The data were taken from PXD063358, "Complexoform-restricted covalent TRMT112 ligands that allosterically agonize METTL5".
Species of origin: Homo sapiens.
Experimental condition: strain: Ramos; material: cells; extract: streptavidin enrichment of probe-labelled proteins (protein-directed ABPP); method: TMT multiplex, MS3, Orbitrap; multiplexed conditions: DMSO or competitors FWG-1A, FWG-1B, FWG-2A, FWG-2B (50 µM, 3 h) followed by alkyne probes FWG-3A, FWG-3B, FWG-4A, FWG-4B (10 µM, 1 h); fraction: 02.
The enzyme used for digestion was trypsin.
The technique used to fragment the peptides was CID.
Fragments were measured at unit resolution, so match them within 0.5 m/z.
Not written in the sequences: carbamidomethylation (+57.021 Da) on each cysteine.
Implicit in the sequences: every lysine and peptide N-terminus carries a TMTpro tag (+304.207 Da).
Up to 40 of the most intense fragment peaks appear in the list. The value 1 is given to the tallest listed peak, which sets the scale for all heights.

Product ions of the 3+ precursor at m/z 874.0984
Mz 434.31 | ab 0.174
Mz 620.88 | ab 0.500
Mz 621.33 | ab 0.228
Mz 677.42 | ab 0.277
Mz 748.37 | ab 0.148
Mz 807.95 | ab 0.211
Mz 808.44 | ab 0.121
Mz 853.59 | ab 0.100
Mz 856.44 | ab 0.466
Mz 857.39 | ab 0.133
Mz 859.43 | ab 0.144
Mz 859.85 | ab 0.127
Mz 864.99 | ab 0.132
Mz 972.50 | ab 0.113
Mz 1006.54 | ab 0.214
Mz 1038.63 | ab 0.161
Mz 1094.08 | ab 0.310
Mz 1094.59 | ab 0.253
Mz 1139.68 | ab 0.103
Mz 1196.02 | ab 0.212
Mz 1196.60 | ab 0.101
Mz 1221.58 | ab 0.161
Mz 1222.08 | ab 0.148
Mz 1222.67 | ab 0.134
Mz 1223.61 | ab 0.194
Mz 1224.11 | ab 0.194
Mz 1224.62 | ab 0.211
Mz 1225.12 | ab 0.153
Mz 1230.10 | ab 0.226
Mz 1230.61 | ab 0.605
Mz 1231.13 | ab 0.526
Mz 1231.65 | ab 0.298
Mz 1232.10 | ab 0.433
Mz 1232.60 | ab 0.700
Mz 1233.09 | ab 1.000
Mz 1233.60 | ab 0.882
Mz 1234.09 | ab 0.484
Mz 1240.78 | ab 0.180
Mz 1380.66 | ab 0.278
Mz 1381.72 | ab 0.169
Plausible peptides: {"EGGEAEESATDTTSETNKR": "90%"}
Modifications: only the fixed ones | Molecular formula: C93[13C]14H176N26[15N]4O45 | Intensity explained: 28% | Cleavages seen: 8 of 18 | Source protein: Phosphoprotein associated with glycosphingolipid-enriched microdomains 1 (PAG1, Q9NWQ8) | Protein positions: 275-293 | Species: Homo sapiens | Order not shown by the fragments: G2-E4, S8-D11, S14-K18
Annotated peaks: y8++ = 620.88, y18++ = 1094.08, b11+ = 1380.66, b4+ = 677.42, b7+ = 1006.54, y12++ = 807.95, b18++ = 1223.61, y8+ = 1240.78, b1+ = 434.31, b11+ 13C = 1381.72, y6+ = 1038.63, b5+ = 748.37, b6-H2O+ = 859.43, y15++ = 972.50, y7+ = 1139.68